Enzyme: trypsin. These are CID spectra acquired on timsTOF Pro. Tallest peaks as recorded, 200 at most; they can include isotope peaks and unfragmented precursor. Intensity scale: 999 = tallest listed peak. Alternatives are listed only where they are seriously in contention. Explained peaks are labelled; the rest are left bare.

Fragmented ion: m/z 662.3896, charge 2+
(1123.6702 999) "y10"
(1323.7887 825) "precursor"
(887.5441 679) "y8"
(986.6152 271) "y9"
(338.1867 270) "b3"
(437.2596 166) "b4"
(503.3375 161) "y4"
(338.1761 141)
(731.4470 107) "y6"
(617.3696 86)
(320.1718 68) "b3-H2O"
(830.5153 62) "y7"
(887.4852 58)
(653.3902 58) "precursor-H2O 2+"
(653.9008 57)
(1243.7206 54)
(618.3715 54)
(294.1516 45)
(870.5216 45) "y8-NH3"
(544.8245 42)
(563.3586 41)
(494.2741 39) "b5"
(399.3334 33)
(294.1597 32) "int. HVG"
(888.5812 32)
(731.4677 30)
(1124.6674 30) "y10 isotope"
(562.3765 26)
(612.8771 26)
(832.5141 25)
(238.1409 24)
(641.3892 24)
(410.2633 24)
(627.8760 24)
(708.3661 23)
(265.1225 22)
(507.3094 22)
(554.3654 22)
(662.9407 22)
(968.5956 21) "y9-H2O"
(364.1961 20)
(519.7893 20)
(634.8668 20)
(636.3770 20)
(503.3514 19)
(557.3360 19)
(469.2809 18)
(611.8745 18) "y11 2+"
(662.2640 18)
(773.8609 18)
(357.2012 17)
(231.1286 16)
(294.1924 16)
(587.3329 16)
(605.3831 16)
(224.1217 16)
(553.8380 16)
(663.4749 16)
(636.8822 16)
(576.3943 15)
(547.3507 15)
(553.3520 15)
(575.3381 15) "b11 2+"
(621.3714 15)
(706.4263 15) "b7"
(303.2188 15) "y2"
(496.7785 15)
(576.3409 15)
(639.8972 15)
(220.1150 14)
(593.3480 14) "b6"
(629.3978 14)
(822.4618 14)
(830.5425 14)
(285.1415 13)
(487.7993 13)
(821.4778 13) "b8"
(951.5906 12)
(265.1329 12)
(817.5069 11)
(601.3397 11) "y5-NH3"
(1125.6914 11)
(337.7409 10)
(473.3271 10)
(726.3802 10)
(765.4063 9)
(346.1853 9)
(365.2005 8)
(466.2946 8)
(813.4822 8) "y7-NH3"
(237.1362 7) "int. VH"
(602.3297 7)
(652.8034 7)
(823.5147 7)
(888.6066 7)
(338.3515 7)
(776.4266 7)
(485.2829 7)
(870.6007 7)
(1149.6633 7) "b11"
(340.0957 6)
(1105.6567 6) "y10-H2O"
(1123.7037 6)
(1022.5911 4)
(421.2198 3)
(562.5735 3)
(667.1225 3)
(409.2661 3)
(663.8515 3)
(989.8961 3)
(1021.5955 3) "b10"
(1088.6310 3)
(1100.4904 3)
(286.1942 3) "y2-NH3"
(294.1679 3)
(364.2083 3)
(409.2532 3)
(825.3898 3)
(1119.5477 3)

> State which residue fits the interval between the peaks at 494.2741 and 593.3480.
The two peaks differ by 99.0739; this matches valine (V), residue mass 99.0684.

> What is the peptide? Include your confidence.
1. TVHVGVLDSLKR (confidence 0.99)